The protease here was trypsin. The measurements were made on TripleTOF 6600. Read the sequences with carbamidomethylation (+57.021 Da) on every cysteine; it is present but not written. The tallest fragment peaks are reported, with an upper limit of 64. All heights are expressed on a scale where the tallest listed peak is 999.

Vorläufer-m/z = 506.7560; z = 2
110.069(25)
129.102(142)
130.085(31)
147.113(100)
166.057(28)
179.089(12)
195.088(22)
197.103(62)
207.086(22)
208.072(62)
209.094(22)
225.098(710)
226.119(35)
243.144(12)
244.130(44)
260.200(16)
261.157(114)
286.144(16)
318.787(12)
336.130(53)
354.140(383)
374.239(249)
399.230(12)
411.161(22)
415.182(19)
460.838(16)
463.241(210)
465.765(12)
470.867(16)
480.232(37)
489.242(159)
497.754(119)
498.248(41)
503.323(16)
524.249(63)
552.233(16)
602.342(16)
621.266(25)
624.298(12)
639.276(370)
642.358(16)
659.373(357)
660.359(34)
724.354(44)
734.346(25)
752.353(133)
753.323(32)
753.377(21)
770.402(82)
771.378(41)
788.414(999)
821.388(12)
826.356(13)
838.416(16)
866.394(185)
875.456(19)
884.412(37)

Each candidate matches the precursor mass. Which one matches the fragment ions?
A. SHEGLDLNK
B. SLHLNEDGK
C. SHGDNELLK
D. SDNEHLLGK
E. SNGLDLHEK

The answer is A, SHEGLDLNK.

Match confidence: 0.99
Matched peaks:
- 110.069: immonium H
- 129.102: y1-H2O
- 130.085: y1-NH3
- 147.113: y1
- 197.103: a2
- 207.086: b2-H2O
- 225.098: b2
- 243.144: y2-H2O
- 244.130: y2-NH3
- 261.157: y2
- 336.130: b3-H2O
- 354.140: b3
- 374.239: y3
- 411.161: b4
- 415.182: int EGLD
- 463.241: y8++
- 497.754: parent-H2O++
- 498.248: parent-NH3++
- 524.249: b5
- 602.342: y5
- 621.266: b6-H2O
- 639.276: b6
- 642.358: y6-NH3
- 659.373: y6
- 734.346: b7-H2O
- 752.353: b7
- 770.402: y7-H2O
- 771.378: y7-NH3
- 788.414: y7
- 866.394: b8